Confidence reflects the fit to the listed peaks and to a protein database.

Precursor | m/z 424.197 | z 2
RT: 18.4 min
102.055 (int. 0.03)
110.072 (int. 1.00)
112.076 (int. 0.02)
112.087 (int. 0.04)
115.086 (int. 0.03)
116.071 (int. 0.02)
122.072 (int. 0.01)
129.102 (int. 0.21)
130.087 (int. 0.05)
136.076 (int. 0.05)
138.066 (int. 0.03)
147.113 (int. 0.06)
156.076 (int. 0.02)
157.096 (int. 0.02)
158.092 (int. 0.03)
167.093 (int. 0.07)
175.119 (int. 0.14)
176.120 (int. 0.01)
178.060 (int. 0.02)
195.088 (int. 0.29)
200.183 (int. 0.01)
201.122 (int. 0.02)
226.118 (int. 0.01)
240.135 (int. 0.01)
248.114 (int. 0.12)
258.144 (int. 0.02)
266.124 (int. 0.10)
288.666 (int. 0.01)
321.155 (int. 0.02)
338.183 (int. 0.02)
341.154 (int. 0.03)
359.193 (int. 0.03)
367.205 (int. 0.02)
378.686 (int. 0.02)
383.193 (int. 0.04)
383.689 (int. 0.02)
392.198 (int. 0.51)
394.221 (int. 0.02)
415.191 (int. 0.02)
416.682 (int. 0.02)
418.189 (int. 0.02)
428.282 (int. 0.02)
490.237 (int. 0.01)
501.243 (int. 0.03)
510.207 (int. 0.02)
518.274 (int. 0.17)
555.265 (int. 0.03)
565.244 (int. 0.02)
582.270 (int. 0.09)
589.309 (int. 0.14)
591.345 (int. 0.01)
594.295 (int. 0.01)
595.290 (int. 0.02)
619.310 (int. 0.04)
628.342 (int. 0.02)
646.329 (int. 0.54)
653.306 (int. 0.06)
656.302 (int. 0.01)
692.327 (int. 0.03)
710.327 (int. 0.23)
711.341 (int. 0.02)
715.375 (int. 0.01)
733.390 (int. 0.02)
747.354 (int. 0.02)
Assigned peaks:
* 175.119 = y1 +R
* 338.183 = y2 +Y
* 582.270 = y4 +PM[Oxidation]
* 653.306 = y5 +A
* 710.327 = y6 +G
* 195.088 = b2 +HG
* 266.124 = b3 +A
* 510.207 = b5 +PM[Oxidation]
* 158.092 = y1-NH3
* 321.155 = y2-NH3
* 518.274 = y4-CH4SO
* 565.244 = y4-NH3
* 589.309 = y5-CH4SO
* 646.329 = y6-CH4SO
* 248.114 = b3-H2O
* 167.093 = a2
* 392.198 = precursor-CH4SO^2
* 415.191 = precursor-H2O^2
* 226.118 = internal-GAP
* 110.072 = Imm-H
* 112.087 = Imm-R-NH3
* 136.076 = Imm-Y
* 176.120 = y1+i
Match: HGAPM[Oxidation]YR [99%]
Molecular formula: C36H54N12O10S
Calculated monoisotopic mass: 846.3807 Da
Matched intensity: 77%
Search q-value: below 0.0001
Protein: Adenosine 3'-phospho 5'-phosphosulfate transporter 1 (Slc35b2, Q91ZN5)
Residues whose order the peaks leave open: P4-M5

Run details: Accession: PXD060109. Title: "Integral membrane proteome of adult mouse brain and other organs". Species of origin: Mus musculus. Sample conditions: genotype: wild type; material: spleen; extract: integral membrane fraction (carbonate-extracted); time: adult. The protease used was trypsin.